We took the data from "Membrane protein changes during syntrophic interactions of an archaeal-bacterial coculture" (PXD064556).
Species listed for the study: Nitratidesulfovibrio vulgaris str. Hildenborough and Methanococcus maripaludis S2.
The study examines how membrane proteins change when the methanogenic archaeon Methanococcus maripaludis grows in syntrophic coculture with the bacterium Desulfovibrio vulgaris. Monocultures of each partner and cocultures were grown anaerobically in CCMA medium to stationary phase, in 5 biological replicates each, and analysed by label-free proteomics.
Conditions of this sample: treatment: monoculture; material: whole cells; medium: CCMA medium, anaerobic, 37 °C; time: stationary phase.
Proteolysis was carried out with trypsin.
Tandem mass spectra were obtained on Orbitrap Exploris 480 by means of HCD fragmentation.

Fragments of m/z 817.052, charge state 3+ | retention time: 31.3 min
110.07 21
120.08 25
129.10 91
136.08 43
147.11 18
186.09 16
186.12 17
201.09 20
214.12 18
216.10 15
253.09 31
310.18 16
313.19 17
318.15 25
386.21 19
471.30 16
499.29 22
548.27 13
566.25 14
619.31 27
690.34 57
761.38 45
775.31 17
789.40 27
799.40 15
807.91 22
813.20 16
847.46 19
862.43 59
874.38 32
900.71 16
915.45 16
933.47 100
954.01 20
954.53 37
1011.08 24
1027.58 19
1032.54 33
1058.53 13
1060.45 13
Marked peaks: y_1 +K at 147.11 | y_5 at 548.27 | y_6 +A at 619.31 | y_7 +A at 690.34 | y_8 +A at 761.38 | y_9 +T at 862.43 | y_10 +A at 933.47 | y_11 +V at 1032.54 | b_2 +AE at 201.09 | b_7 at 775.31 | b_8 +V at 874.38 | b_10 +AD at 1060.45 | y_1-H2O at 129.10 | y_10-H2O at 915.45 | int(AAA) at 214.12 | int(SQ) at 216.10
Top candidate: AEETSEQVADAASQVATAAADQSAK
Confidence: 99%
Modified residues: none; Chemical formula: C98H161N29O44; Matched intensity: 53%; Protein match: Methyl-accepting chemotaxis protein (MCP) (MMP0929, Q6LYQ9); Measured neutral mass: 2448.134 Da; Stretches of unproven order: A1-E2, E3-Q7, A9-D10, A11-Q14, D21-A24